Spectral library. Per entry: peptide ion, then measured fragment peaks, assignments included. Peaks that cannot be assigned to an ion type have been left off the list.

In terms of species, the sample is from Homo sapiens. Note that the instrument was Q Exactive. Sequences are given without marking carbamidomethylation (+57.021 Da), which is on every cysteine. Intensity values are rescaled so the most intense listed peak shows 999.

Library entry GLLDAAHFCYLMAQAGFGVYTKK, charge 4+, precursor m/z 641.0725
peak 261.159 / 69 (y4-H2O 2+); peak 271.139 / 77 (int(AQA)); peak 275.206 / 90 (y2); peak 284.195 / 82 (b3); peak 331.143 / 139 (int(MAQ)); peak 376.254 / 129 (y3); peak 393.209 / 66 (int(YTK)); peak 450.253 / 137 (y8 2+)
peak 485.771 / 139 (y9 2+); peak 539.316 / 288 (y4); peak 540.796 / 142 (y10-H2O 2+); peak 541.288 / 184 (b6); peak 549.798 / 64 (y10 2+); peak 585.317 / 167 (y11 2+); peak 650.839 / 105 (y12 2+); peak 695.404 / 464 (y6)
peak 760.021 / 98 (y20 3+); peak 760.365 / 161 (y20 3+ 13C); peak 797.722 / 121 (y21 3+); peak 842.469 / 251 (y7); peak 899.495 / 999 (y8); peak 953.517 / 69 (y9-NH3); peak 970.530 / 790 (y9); peak 1081.573 / 221 (y10-NH3)
peak 1082.561 / 147 (y10-NH3 13C); peak 1093.496 / 93 (b20 2+); peak 1098.587 / 298 (y10); peak 1148.518 / 79 (b10); peak 1169.628 / 255 (y11); peak 1261.618 / 69 (b11); peak 1283.637 / 73 (y12-NH3); peak 1300.678 / 95 (y12)
ID confidence: very high

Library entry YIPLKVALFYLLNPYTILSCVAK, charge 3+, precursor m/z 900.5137
peak 187.143 / 24 (int(TI-CO)); peak 199.179 / 53 (int(LL-CO)); peak 200.138 / 25 (y2-H2O); peak 211.142 / 65 (int(IP)); peak 212.102 / 32 (int(NP)); peak 215.138 / 28 (int(TI)); peak 218.149 / 77 (y2); peak 227.173 / 41 (int(LL))
peak 228.133 / 53 (int(LN)); peak 233.127 / 172 (int(PY-CO)); peak 249.158 / 853 (a2); peak 261.121 / 115 (int(PY)); peak 277.153 / 370 (b2); peak 283.141 / 41 (int(FY-CO)); peak 284.194 / 27 (int(VAL)); peak 311.138 / 47 (int(FY))
peak 317.218 / 44 (y3); peak 339.237 / 102 (int(PLK)); peak 341.217 / 46 (int(LLN)); peak 344.159 / 79 (int(PYT-H2O)); peak 362.168 / 86 (int(PYT)); peak 374.207 / 34 (b3); peak 375.163 / 30 (int(NPY)); peak 424.220 / 65 (int(LFY))
peak 438.306 / 46 (int(PLKV)); peak 475.254 / 52 (int(PYTI)); peak 477.248 / 134 (y4); peak 504.276 / 24 (int(YLLN)); peak 509.334 / 123 (int(PLKVA)); peak 523.323 / 168 (b9 2+); peak 564.277 / 312 (y5); peak 567.301 / 96 (y10-H2O 2+)
peak 576.306 / 236 (y10 2+); peak 588.338 / 47 (int(PYTIL)); peak 604.856 / 98 (b10 2+); peak 622.425 / 153 (int(PLKVAL)); peak 624.819 / 27 (y11-NH3 2+); peak 633.330 / 59 (y11 2+); peak 661.393 / 29 (b11 2+); peak 677.361 / 359 (y6)
peak 714.449 / 64 (b6); peak 785.491 / 76 (b7); peak 790.444 / 204 (y7); peak 891.490 / 372 (y8); peak 898.569 / 83 (b8); peak 1017.641 / 38 (a9); peak 1045.636 / 539 (b9); peak 1054.553 / 202 (y9)
peak 1133.595 / 40 (y10-H2O); peak 1151.605 / 999 (y10); peak 1208.702 / 224 (b10); peak 1265.647 / 424 (y11); peak 1321.786 / 143 (b11); peak 1361.708 / 32 (y12-NH3); peak 1378.735 / 97 (y12); peak 1434.867 / 45 (b12)
peak 1491.813 / 29 (y13); peak 1548.898 / 41 (b13); peak 1549.906 / 52 (b13 13C)
ID confidence: very high

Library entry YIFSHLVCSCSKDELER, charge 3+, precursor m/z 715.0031
peak 175.119 / 141 (y1); peak 223.154 / 34 (int(HL-CO)); peak 225.097 / 97 (int(SH)); peak 249.159 / 999 (a2); peak 251.149 / 67 (int(HL)); peak 277.153 / 362 (b2); peak 338.181 / 100 (int(SHL)); peak 350.216 / 42 (int(HLV))
peak 354.155 / 62 (int(FSH-H2O)); peak 372.165 / 123 (int(FSH)); peak 395.205 / 42 (y6 2+); peak 417.244 / 64 (y3); peak 424.219 / 40 (b3); peak 437.248 / 49 (int(SHLV)); peak 438.726 / 31 (y7 2+); peak 485.249 / 118 (int(IFSH))
peak 518.738 / 55 (y8 2+); peak 545.254 / 207 (b9-H2O 2+); peak 546.288 / 113 (y4); peak 562.255 / 47 (y9 2+); peak 573.932 / 118 (y14 3+); peak 574.264 / 170 (y14 3+ 13C); peak 620.319 / 53 (a5); peak 622.952 / 339 (y15 3+)
peak 630.296 / 32 (b5-H2O); peak 642.269 / 164 (y10 2+); peak 648.313 / 39 (b5); peak 660.649 / 113 (y16 3+); peak 661.318 / 269 (y5); peak 691.803 / 224 (y11 2+); peak 709.007 / 46 (precursor-H2O 3+); peak 709.331 / 74 (precursor-NH3 3+)
peak 748.345 / 294 (y12 2+); peak 761.398 / 64 (b6); peak 789.406 / 72 (y6); peak 816.874 / 260 (y13 2+); peak 860.382 / 316 (y14 2+); peak 876.439 / 151 (y7); peak 933.924 / 584 (y15 2+); peak 990.458 / 41 (y16 2+)
peak 1036.467 / 43 (y8); peak 1123.504 / 90 (y9); peak 1283.524 / 193 (y10); peak 1382.594 / 170 (y11); peak 1495.690 / 44 (y12)
ID confidence: very high

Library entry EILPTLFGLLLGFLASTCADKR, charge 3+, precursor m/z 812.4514
peak 171.112 / 116 (int(GL)); peak 175.118 / 96 (y1); peak 181.097 / 156 (int(PT-H2O)); peak 183.148 / 30 (int(LP-CO)); peak 199.107 / 174 (int(PT)); peak 205.097 / 17 (int(FG)); peak 211.143 / 21 (int(LP)); peak 215.138 / 999 (a2)
peak 225.123 / 144 (b2-H2O); peak 227.175 / 20 (int(IL)); peak 233.164 / 18 (int(LF-CO)); peak 243.133 / 795 (b2); peak 261.160 / 19 (int(LF)); peak 284.196 / 77 (int(GLL)); peak 294.180 / 159 (int(LPT-H2O)); peak 303.213 / 352 (y2)
peak 312.191 / 151 (int(LPT)); peak 318.180 / 117 (int(LFG)); peak 338.206 / 63 (b3-H2O); peak 356.217 / 80 (b3); peak 397.280 / 41 (int(GLLL)); peak 418.242 / 25 (y3); peak 419.198 / 20 (y7 2+); peak 425.275 / 21 (int(ILPT))
peak 431.264 / 142 (int(LFGL)); peak 454.714 / 36 (y8 2+); peak 459.260 / 61 (int(PTLF)); peak 489.278 / 35 (y4); peak 511.257 / 38 (y9 2+); peak 516.280 / 33 (int(PTLFG)); peak 536.307 / 39 (b5-H2O); peak 554.322 / 19 (b5)
peak 584.793 / 20 (y10 2+); peak 613.300 / 79 (y11 2+); peak 629.362 / 146 (int(PTLFGL)); peak 649.304 / 63 (y5); peak 669.843 / 82 (y12 2+); peak 694.046 / 191 (y19 3+); peak 726.383 / 87 (y13 2+); peak 731.740 / 32 (y20 3+)
peak 750.351 / 79 (y6); peak 782.932 / 31 (y14 2+); peak 783.431 / 35 (y14 2+ 13C); peak 837.385 / 255 (y7); peak 884.973 / 317 (y16 2+); peak 908.422 / 382 (y8); peak 941.513 / 146 (y17 2+); peak 992.039 / 110 (y18 2+)
peak 1021.506 / 213 (y9); peak 1031.568 / 33 (y19-H2O 2+); peak 1032.052 / 45 (y19-NH3 2+); peak 1040.566 / 454 (y19 2+); peak 1097.109 / 79 (y20 2+); peak 1168.576 / 143 (y10); peak 1208.575 / 16 (y11-NH3); peak 1225.596 / 570 (y11)
peak 1338.680 / 288 (y12); peak 1451.765 / 145 (y13); peak 1564.847 / 32 (y14); peak 1621.873 / 73 (y15); peak 1768.938 / 45 (y16); peak 1769.966 / 39 (y16 13C)
ID confidence: very high